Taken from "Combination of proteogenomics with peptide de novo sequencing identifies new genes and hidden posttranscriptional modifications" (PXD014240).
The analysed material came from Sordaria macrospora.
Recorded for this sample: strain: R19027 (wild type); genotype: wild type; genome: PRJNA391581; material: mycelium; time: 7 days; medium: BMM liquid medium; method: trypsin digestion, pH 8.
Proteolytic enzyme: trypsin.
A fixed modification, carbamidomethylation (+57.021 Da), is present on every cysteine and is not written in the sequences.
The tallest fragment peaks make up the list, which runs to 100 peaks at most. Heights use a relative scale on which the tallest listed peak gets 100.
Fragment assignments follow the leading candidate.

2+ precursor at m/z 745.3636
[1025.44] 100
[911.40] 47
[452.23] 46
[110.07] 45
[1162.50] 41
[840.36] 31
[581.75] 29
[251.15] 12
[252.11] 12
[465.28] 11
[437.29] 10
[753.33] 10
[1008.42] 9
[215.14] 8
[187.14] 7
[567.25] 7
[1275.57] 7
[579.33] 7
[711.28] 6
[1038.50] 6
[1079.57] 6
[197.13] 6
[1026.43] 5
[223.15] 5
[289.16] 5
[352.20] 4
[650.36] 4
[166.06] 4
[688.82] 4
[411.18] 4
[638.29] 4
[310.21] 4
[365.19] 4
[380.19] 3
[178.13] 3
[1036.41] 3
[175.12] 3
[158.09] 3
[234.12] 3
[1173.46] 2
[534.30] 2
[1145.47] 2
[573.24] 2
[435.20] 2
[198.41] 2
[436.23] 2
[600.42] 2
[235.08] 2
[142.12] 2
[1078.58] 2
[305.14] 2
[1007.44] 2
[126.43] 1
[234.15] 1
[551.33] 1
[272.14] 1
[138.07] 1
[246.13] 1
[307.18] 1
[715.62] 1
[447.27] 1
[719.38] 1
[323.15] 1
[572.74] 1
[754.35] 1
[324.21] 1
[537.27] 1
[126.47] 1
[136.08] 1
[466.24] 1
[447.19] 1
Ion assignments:
1025.44	y(9)
911.40	y(8)
452.23	y(4)
110.07	immonium H
1162.50	y(10)
840.36	y(7)
581.75	y(10)^2
251.15	int IH
252.11	int HN
465.28	b(4)
437.29	a(4)
753.33	y(6)
1008.42	y(9)-NH3
215.14	b(2)
187.14	a(2)
567.25	y(5)
1275.57	y(11)
579.33	b(5)
1038.50	b(9)
197.13	b(2)-H2O
223.15	int IH-CO
289.16	y(3)
352.20	int TIH
650.36	b(6)
688.82	y(12)^2
638.29	y(11)^2
310.21	b(3)-H2O
365.19	int IHN
175.12	y(1)
158.09	y(1)-NH3
1145.47	y(10)-NH3
573.24	y(10)-NH3^2
435.20	y(4)-NH3
436.23	int IHNA
1007.44	y(9)-H2O
551.33	a(5)
272.14	y(3)-NH3
447.27	b(4)-H2O
719.38	b(7)-H2O
323.15	int HNA
136.08	immonium Y
466.24	int TIHN
447.19	y(8)-H2O^2
Candidate: ITIHNASWDYGGR
ID confidence: confident
Also possible: nothing close
Precursor error: +1.1 ppm; Intensity explained: 88%; Bond coverage: 11 of 12; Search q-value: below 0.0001